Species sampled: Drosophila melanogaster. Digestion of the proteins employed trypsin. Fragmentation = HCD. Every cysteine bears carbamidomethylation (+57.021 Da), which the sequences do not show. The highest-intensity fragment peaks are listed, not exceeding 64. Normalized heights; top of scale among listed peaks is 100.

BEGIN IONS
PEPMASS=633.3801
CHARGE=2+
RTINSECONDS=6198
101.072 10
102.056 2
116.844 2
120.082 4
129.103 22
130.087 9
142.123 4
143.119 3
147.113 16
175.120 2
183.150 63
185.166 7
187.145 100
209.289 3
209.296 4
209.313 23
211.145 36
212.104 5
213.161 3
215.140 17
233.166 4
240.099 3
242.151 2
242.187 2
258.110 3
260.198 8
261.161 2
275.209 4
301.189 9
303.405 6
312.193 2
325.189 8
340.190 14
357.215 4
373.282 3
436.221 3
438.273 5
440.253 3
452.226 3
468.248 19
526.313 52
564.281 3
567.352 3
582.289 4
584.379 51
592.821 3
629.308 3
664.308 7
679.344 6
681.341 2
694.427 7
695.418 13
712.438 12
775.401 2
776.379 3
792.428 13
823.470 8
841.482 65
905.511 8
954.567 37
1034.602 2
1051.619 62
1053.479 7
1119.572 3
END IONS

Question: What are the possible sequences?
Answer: TIPLEQPNLLK (almost certain, 99%)

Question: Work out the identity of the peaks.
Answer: 187.145 a2, 841.482 y7, 183.150 int(IP-CO), 1051.619 y9, 526.313 y9++, 584.379 y5, 954.567 y8, 211.145 int(IP), 129.103 y1-H2O, 468.248 int(PLEQ), 215.140 b2, 147.113 y1, 340.190 int(PLE), 695.418 y6-NH3, 712.438 y6, 101.072 imm. Q, 130.087 y1-NH3, 325.189 int(PNL), 260.198 y2, 823.470 y7-H2O, 679.344 int(PLEQPN), 212.104 int(PN), 438.273 int(PNLL), 373.282 y3, 258.110 int(EQ), 240.099 int(EQ-H2O), 567.352 y5-NH3, 242.187 y2-H2O, 1034.602 y9-NH3, 102.056 imm. E, 312.193 b3

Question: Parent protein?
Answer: Carnitine O-Acetyl-Transferase, isoform A (CRAT, Q9VI16), residues 66 to 76 (not unique: other genes encoding it, 1).

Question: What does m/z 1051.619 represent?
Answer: For m/z 1051.619, the assignment is y9: the last 9 residues (PLEQPNLLK), charge 1+.

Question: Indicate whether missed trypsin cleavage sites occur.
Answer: The peptide contains none.

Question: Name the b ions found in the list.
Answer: b2 and b3.